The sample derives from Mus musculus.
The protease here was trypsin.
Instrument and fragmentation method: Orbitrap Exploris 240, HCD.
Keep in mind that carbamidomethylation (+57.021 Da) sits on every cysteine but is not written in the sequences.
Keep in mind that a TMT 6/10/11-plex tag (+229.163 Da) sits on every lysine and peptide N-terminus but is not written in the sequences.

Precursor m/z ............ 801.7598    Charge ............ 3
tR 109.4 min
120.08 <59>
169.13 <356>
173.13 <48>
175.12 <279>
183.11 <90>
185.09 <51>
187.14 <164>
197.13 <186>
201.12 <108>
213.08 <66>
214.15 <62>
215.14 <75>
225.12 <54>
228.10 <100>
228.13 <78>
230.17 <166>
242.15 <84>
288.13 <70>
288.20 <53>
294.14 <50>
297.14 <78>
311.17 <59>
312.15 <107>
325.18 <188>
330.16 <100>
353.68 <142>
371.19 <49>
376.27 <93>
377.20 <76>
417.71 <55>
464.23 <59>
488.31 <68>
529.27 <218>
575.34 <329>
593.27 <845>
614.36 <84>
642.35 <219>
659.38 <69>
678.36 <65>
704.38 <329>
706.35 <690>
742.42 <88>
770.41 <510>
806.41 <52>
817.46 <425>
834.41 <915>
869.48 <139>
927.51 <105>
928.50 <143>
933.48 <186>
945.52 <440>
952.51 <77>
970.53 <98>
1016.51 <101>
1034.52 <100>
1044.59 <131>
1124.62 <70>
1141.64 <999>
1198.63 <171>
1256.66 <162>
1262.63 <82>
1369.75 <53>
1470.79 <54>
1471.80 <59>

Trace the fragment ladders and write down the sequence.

Given a precursor m/z of 801.7598 and a charge of 3+, the neutral mass equals 2402.258 Da.

y ladder (C-terminus first), start = water + proton (19.018):
y1 175.12: +156.10 = R
y2 288.20: +113.08 = L/I
y4 488.31: +200.11 = a gap (could be L/I + S, or T + V, in either order)
y5 575.34: +87.03 = S
y6 704.38: +129.04 = E
y7 817.46: +113.08 = L/I
y8 945.52: +128.06 = Q
y9 1044.59: +99.07 = V
y10 1141.64: +97.05 = P
y11 1256.66: +115.02 = D
y12 1369.75: +113.09 = L/I
y13 1470.79: +101.04 = T
From: last y ion; to: whole peptide (MH+); difference: 932.47 = residues left unassigned

b series, read from the N-terminus, starting from a proton (1.007):
b1 377.20: +376.19 = M(+15.99) with the terminal +229.16
b2 464.23: +87.03 = S
b3 593.27: +129.04 = E
b4 706.35: +113.08 = L/I
b5 834.41: +128.06 = Q
b6 933.48: +99.07 = V
b7 1034.52: +101.04 = T
b9 1262.63: +228.11 = a gap (could be D + L/I, or E + V, or M + P, in either order)

Together the steps give M(ox)SELQVTLDPVQLES[200.11]LR, with each open stretch written as its mass. I and L are not distinguished.

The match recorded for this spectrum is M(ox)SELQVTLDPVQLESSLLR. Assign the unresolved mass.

Gap 200.11 -> SL (200.116)
Its calculated mass is 2402.293 Da, and the precursor gives 2402.258.

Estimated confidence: almost certain
Peaks accounted for:
175.12,y1
288.20,y2
488.31,y4
575.34,y5
704.38,y6
817.46,y7
945.52,y8
1044.59,y9
1141.64,y10
1256.66,y11
1369.75,y12
1470.79,y13
970.53,y17^2+
377.20,b1
464.23,b2
593.27,b3
706.35,b4
834.41,b5
933.48,b6
1034.52,b7
1262.63,b9
927.51,y8-18
928.50,y8-17
1124.62,y10-17
529.27,b3-64
642.35,b4-64
770.41,b5-64
869.48,b6-64
1016.51,b7-18
1198.63,b9-64
678.36,a4
806.41,a5
169.13,internal PV-28
173.13,internal VT-28
183.11,internal VT-18
185.09,internal DP-28
187.14,internal TL-28
197.13,internal PV
201.12,internal VT
213.08,internal DP
214.15,internal LQ-28
215.14,internal TL
228.13,internal QV
242.15,internal LQ
312.15,internal DPV
325.18,internal PVQ
330.16,internal SEL
371.19,internal ELQ
230.17,tag ion
1471.80,y13 iso1